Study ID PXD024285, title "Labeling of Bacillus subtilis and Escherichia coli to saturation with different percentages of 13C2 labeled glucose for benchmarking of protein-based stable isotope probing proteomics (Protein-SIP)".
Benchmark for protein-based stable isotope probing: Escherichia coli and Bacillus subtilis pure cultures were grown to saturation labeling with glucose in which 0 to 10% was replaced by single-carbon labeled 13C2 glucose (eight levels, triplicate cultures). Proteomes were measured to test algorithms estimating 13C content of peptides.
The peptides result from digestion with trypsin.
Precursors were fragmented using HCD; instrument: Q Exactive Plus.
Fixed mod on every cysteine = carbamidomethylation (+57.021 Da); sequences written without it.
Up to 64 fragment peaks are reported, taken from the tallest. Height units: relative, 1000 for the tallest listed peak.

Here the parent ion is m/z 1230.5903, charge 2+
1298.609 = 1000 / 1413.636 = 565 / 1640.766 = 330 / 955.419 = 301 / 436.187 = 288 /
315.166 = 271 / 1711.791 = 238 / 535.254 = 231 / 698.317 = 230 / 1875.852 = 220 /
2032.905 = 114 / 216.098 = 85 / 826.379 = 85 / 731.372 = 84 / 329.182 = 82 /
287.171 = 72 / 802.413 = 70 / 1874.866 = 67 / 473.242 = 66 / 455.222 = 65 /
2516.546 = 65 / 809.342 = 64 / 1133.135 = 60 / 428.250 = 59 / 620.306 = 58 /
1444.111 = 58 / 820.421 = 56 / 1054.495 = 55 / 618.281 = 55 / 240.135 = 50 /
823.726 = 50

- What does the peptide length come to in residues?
  Residues: 22.

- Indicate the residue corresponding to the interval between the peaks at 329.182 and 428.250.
  The gap comes to 99.068. The residue that fits is valine (V), residue mass 99.068.

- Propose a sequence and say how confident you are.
  ISGAVGTYANIDPFVEQYVCEK
Certainty: secure, 99%
Lower-ranked matches: n/a

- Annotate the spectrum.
  int. SGA: 216.098
b3-H2O: 240.135
int. SGAV: 315.166
b4: 329.182
b5: 428.250
y3: 436.187
int. IDPF: 473.242
y4: 535.254
y5: 698.317
b8-H2O: 731.372
b9-H2O: 802.413
y6-NH3: 809.342
b9: 820.421
y6: 826.379
y7: 955.419
y8: 1054.495
y10: 1298.609
y11: 1413.636
y13: 1640.766
y14: 1711.791
y15: 1874.866